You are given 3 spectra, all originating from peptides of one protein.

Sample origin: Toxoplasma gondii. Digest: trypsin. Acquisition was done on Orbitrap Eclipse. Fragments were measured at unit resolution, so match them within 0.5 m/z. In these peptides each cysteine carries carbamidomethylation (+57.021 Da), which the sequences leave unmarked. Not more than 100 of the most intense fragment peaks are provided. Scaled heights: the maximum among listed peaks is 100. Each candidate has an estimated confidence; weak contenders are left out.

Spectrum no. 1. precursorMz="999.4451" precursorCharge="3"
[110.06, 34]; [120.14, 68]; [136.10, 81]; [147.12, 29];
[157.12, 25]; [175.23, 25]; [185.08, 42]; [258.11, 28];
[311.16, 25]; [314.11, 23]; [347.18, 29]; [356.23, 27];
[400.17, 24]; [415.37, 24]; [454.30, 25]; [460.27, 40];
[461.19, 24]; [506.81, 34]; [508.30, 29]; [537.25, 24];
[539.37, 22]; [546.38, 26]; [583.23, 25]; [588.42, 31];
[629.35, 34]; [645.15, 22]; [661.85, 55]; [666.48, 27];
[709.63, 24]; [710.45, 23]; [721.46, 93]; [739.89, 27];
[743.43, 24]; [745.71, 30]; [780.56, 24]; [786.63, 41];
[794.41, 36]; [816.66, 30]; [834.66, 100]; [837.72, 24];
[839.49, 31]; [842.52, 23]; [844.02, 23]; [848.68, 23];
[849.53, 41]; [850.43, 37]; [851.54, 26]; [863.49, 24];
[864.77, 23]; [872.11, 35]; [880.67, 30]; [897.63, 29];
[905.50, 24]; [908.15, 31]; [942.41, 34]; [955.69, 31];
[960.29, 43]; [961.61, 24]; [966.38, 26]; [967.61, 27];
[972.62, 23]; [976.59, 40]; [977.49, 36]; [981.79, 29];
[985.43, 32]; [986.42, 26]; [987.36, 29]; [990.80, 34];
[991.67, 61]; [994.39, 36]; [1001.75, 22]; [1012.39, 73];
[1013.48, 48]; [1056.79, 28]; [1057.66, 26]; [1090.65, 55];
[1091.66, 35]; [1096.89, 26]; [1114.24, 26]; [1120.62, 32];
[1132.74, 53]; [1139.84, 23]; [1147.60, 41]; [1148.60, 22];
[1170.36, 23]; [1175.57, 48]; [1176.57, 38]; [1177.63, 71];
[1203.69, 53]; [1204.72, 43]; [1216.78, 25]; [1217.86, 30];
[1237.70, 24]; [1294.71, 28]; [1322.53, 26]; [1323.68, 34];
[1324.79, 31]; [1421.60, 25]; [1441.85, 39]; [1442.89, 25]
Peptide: RCECDAGYYFVGESVLNQECVLAEK (confident)
Ion assignments: 120.14 = immonium F | 136.10 = immonium Y | 147.12 = y1 | 347.18 = y3 | 460.27 = y4 | 506.81 = b8^2 | 661.85 = b10^2 | 721.46 = b5 | 739.89 = b12^2 | 848.68 = y7 | 849.53 = b7 | 897.63 = b15^2 | 976.59 = y8 | 1012.39 = b8 | 1013.48 = b8 iso1 | 1090.65 = y9 | 1091.66 = y9 iso1 | 1139.84 = b19^2 | 1175.57 = b9 | 1176.57 = b9 iso1 | 1203.69 = y10 | 1204.72 = y10 iso1 | 1322.53 = b10 | 1421.60 = b11

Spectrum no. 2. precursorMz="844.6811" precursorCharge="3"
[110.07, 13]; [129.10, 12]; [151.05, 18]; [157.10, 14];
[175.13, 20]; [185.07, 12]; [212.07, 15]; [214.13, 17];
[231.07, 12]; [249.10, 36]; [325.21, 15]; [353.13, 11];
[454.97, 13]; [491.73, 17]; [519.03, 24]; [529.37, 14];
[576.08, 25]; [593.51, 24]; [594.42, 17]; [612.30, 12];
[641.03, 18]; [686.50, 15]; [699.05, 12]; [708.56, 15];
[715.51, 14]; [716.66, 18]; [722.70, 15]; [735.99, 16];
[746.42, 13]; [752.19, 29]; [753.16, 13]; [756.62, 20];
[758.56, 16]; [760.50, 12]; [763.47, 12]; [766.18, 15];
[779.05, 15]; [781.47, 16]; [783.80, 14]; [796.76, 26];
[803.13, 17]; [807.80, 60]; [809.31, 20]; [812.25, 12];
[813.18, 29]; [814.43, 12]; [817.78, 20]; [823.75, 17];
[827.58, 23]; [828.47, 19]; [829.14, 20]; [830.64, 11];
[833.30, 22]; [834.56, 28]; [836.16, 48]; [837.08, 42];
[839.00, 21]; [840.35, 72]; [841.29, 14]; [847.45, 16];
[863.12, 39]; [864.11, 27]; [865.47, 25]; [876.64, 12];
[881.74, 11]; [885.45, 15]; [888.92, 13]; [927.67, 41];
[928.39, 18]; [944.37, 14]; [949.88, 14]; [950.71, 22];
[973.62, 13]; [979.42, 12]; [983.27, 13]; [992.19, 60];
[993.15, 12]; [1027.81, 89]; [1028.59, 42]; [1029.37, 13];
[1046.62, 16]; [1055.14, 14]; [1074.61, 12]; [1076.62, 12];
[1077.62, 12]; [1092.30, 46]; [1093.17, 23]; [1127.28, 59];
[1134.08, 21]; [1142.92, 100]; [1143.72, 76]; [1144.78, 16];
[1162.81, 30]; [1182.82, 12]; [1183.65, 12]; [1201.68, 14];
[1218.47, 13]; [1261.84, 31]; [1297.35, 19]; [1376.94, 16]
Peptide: TM[+15.9949]TEAEEAEEDEDRGDDAAYLR (confident)
Ion assignments: 157.10 = y1-18 | 175.13 = y1 | 231.07 = b2-18 | 249.10 = b2 | 593.51 = y5 | 641.03 = y11^2 | 708.56 = y6 | 827.58 = y14^2 | 839.00 = precursor-18^3 | 863.12 = y15^2 | 927.67 = y16^2 | 992.19 = y17^2 | 1027.81 = y18^2 | 1092.30 = y19^2 | 1142.92 = y20^2

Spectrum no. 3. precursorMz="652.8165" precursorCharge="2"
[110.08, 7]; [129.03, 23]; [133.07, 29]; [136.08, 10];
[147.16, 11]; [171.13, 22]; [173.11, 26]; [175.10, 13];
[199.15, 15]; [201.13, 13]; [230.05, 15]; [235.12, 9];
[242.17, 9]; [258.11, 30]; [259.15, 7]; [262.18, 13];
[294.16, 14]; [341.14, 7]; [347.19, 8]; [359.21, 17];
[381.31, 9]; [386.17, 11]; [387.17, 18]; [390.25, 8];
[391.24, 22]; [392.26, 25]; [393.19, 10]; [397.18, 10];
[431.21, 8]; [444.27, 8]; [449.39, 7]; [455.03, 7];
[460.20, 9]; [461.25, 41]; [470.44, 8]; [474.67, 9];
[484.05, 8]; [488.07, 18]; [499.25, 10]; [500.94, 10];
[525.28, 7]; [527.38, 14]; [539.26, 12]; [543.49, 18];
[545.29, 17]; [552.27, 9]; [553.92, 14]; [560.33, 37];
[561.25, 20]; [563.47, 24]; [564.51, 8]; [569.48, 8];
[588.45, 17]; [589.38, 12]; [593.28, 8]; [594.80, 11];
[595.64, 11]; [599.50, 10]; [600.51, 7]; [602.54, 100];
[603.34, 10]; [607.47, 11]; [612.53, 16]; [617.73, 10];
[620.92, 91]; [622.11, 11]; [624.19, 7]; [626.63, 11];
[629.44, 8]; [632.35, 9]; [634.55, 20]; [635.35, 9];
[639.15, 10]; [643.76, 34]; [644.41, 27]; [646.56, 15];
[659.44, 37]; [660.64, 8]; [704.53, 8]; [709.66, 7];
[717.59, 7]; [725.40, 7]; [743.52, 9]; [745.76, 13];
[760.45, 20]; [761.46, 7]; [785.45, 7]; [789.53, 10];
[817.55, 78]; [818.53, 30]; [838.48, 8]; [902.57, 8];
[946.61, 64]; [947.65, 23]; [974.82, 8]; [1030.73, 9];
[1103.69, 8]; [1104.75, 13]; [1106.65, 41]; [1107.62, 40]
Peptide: TPCEGTVVAQSR (confident)
Ion assignments: 171.13 = a2 | 175.10 = y1 | 199.15 = b2 | 262.18 = y2 | 341.14 = b3-18 | 359.21 = b3 | 390.25 = y3 | 444.27 = y4-17 | 460.20 = a4 | 461.25 = y4 | 545.29 = b5 | 553.92 = y10^2 | 560.33 = y5 | 602.54 = y11^2 | 643.76 = precursor-18^2 | 659.44 = y6 | 760.45 = y7 | 761.46 = y7 iso1 | 817.55 = y8 | 818.53 = y8 iso1 | 946.61 = y9 | 947.65 = y9 iso1 | 1106.65 = y10

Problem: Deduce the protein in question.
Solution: Cysteine repeat modular protein A (TGRH88_069420, A0A7J6K144).